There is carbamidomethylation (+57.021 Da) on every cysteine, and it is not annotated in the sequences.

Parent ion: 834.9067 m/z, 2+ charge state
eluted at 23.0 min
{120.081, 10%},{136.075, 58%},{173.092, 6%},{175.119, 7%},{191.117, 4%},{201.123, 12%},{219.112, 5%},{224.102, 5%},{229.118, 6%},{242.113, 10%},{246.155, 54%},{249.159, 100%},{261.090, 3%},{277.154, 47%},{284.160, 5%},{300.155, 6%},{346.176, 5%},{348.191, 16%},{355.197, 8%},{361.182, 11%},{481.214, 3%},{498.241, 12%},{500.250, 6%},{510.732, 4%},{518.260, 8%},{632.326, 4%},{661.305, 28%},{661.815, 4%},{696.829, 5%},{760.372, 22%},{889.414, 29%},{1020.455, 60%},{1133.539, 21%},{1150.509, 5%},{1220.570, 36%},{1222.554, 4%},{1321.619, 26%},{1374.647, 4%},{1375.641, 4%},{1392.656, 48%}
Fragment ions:
- 136.08: imm(Y)
- 173.09: int AT
- 175.12: y1
- 201.12: int SI
- 229.12: int EV
- 246.16: y2
- 249.16: a2
- 261.09: int ME
- 277.15: b2
- 348.19: b3
- 361.18: y3
- 481.21: y4-NH3
- 498.24: y4
- 510.73: y8^2+
- 518.26: b5-H2O
- 661.31: y5
- 696.83: y12^2+
- 760.37: y6
- 889.41: y7
- 1020.46: y8
- 1133.54: y9
- 1220.57: y10
- 1321.62: y11
- 1374.65: y12-H2O
- 1375.64: y12-NH3
- 1392.66: y12
Potential peptides:
1. YIATSIMEVYHDAR - almost certain
PTMs: none
Calculated mass: 1667.7977 Da
Precursor error: +0.7 ppm
Share of listed intensity explained: 89%
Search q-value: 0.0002
Source protein: Pyrophosphate--fructose 6-phosphate 1-phosphotransferase (pfp, A3DCA6)
Residues whose order the peaks leave open: Y1-I2

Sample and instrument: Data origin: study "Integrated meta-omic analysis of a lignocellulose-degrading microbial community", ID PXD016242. Sample conditions: organism: SEM1b microbial consortium (Ruminiclostridium thermocellum, Coprothermobacter proteolyticus, Methanothermobacter thermautotrophicus and others); material: cells from culture; medium: spruce cellulose medium; time: 18 h. The peptides result from digestion with trypsin. Acquired on Q Exactive with HCD.